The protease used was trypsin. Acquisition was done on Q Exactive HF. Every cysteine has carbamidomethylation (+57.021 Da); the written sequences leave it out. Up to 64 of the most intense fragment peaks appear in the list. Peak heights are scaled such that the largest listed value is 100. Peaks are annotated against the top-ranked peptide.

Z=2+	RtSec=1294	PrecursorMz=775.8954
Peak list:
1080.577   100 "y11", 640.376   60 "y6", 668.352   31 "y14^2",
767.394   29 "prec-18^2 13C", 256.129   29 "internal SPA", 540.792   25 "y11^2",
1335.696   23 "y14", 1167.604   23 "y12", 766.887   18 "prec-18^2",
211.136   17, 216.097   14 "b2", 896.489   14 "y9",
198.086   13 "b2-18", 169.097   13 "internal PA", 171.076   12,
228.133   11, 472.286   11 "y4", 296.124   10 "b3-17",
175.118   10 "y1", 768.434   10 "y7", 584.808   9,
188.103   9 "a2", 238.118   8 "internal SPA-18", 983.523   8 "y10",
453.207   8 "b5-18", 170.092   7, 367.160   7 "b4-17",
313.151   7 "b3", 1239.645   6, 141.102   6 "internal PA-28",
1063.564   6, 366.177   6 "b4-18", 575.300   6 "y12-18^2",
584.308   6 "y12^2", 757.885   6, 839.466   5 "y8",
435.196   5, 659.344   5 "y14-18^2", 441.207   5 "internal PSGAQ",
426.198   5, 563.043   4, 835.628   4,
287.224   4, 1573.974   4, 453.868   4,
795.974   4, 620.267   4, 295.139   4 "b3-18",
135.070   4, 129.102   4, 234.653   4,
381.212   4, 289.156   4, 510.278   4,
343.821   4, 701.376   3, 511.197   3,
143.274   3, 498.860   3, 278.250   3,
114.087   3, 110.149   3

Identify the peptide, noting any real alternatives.
* QSPASPSGAQPAPTVR, 0.90

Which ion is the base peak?
m/z 1080.577 is y11: the last 11 residues (PSGAQPAPTVR), charge 1+.

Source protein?
PDZ and LIM domain protein 5-like isoform X1 (LOC116308055, A0A6P8J2Q6, Actinia tenebrosa), residues 130 to 145.